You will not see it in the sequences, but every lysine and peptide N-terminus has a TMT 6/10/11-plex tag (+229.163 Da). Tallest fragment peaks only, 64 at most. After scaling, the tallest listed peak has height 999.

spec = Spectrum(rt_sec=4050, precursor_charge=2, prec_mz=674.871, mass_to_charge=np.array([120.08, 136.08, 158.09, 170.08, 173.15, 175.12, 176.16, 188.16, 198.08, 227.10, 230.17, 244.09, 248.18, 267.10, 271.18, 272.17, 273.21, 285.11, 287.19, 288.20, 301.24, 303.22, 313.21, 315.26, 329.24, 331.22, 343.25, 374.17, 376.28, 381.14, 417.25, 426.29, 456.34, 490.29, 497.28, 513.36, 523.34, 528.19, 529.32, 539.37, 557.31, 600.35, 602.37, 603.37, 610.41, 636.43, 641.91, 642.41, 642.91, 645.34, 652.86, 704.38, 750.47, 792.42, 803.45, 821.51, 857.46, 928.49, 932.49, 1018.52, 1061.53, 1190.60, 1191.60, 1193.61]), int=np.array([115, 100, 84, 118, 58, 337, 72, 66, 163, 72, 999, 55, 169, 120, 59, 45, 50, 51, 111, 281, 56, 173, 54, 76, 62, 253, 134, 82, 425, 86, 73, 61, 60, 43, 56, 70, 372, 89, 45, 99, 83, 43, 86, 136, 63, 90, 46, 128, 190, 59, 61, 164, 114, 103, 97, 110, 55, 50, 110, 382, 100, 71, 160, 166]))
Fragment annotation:
mz,ion
120.08,Imm-F
158.09,y1-NH3
175.12,y1
230.17,cleaved tag
271.18,y2-NH3
288.20,y2
303.22,a1
331.22,b1
374.17,PEF internal
417.25,y3
529.32,a3
557.31,b3
704.38,b4
792.42,y6
803.45,b5
932.49,b6
1018.52,y8
1061.53,b7
Candidates, best first:
- TPEFVEELR: 99%
Modifications: only the fixed ones
Backbone bonds with an ion: 7 of 8
From protein: Stretchin-Mlck, isoform U (Strn-Mlck, A0A0B4KG35)
Measured neutral mass: 1347.727 Da

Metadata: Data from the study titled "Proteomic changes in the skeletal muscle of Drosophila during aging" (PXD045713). Sampled organism(s): Drosophila melanogaster. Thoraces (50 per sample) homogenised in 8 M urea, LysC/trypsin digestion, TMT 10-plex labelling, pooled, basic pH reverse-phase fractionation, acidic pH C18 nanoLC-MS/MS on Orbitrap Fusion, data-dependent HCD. Conditions of this sample: run type: fraction series; strain: w1118; material: thorax (skeletal muscle), male; mixed conditions: age 1 week and 8 weeks; fraction: 6. Proteolysis: trypsin. Setup: Orbitrap Fusion, HCD.